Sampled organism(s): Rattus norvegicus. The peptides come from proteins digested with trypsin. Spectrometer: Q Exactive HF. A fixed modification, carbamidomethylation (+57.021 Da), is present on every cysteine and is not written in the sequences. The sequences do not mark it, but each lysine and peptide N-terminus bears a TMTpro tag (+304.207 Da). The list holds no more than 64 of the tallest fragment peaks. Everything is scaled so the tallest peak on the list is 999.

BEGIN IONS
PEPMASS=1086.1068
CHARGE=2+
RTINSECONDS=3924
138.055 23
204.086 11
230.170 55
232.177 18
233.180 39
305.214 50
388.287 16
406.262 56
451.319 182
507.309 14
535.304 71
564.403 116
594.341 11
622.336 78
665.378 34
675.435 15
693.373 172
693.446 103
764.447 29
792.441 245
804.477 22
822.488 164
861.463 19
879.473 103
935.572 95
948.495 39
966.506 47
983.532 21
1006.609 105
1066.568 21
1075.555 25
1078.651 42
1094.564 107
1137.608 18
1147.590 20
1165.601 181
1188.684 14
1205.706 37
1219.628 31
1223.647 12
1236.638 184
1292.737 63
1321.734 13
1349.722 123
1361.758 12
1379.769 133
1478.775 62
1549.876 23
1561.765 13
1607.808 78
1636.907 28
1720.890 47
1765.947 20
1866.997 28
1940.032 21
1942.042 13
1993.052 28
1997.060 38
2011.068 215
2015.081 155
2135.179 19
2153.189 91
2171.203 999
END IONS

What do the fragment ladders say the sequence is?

The 2+ precursor ion, m/z 1086.1068, has neutral mass 2170.199 Da.

The y series is read from the C-terminus and starts from water plus a proton (19.018):
y1 451.319: +432.301 = K(+304.21)
y2 564.403: +113.084 = L/I
y3 693.446: +129.043 = E
y4 822.488: +129.042 = E
y5 935.572: +113.084 = L/I
y6 1006.609: +71.037 = A
y8 1205.706: +199.097 = tentatively A + Q, order unknown
y9 1292.737: +87.031 = S
y10 1379.769: +87.032 = S
y12 1549.876: +170.107 = tentatively A + V, or G + L/I, order unknown
y13 1636.907: +87.031 = S
y14 1765.947: +129.040 = E
The gap from the last y ion to the whole peptide (MH+) is 405.26, which corresponds to T with the terminal +304.21

Stepping through the b ions from the N-terminus, beginning from a proton (1.007):
b1 406.262: +405.255 = T with the terminal +304.21
b2 535.304: +129.042 = E
b3 622.336: +87.032 = S
b4 693.373: +71.037 = A
b5 792.441: +99.068 = V
b6 879.473: +87.032 = S
b7 966.506: +87.033 = S
b8 1094.564: +128.058 = Q
b9 1165.601: +71.037 = A
b10 1236.638: +71.037 = A
b11 1349.722: +113.084 = L/I
b12 1478.775: +129.053 = E
b13 1607.808: +129.033 = E
b14 1720.890: +113.082 = L/I
Subtract the last b ion from the whole peptide (MH+, less water): 432.31 = K(+304.21)

The match is TESAVSSQAAIEELK (calculated mass 2170.198 Da). The steps do not tell L from I, so the letters chosen there are not shown by the ladders.

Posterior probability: 0.99
Explained peaks: 305.214 [tag ion], 406.262 [b1], 451.319 [y1], 507.309 [a2], 535.304 [b2], 564.403 [y2], 594.341 [a3], 622.336 [b3], 665.378 [a4], 675.435 [y3-H2O], 693.373 [b4], 693.446 [y3], 764.447 [a5], 792.441 [b5], 804.477 [y4-H2O], 822.488 [y4], 861.463 [b6-H2O], 879.473 [b6], 935.572 [y5], 948.495 [b7-H2O], 966.506 [b7], 1006.609 [y6], 1066.568 [a8], 1094.564 [b8], 1137.608 [a9], 1147.590 [b9-H2O], 1165.601 [b9], 1188.684 [y8-NH3], 1205.706 [y8], 1236.638 [b10], 1292.737 [y9], 1321.734 [a11], 1349.722 [b11], 1361.758 [y10-H2O], 1379.769 [y10], 1478.775 [b12], 1549.876 [y12], 1607.808 [b13], 1636.907 [y13], 1720.890 [b14], 1765.947 [y14], 2171.203 [p]